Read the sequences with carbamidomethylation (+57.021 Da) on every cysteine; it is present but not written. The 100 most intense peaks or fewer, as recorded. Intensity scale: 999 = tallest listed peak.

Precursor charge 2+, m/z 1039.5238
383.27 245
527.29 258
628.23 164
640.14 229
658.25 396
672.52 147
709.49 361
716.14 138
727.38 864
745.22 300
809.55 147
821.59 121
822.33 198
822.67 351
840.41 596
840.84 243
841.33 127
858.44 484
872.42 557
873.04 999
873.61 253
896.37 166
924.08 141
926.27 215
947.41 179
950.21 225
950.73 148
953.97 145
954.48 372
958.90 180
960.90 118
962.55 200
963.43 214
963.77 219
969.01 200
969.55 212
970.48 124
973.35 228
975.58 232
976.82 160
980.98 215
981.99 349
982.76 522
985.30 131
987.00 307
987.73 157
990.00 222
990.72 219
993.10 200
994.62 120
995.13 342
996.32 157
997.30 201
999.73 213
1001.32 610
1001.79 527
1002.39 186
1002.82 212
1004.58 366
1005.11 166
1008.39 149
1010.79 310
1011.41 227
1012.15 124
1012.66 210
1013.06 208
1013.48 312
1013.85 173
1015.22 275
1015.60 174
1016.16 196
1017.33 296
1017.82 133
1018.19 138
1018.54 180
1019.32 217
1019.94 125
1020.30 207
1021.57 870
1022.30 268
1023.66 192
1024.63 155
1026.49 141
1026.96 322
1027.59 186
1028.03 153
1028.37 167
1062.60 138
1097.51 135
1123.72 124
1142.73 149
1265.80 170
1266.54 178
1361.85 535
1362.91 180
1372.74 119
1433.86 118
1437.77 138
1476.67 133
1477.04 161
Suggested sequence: AFQNALFYLNSFSDKGGAK
Est. probability: 70%
Competing matches: other (30%)
Fragment ions: 1010.79 = y10, 896.37 = y9, 628.23 = b6-17, 809.55 = y8 or y15^2, 1123.72 = y11, 1433.86 = y13

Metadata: Sample species: Arabidopsis thaliana. Conditions of this sample: strain: Col-0; material: seedlings; time: 12 days growth; extract: Strep-Tactin affinity purification of TST-AGO1 complexes. Proteolytic enzyme: trypsin. The spectra come from Orbitrap Fusion, and fragmentation was by CID. Fragments were measured at unit resolution, so match them within 0.5 m/z.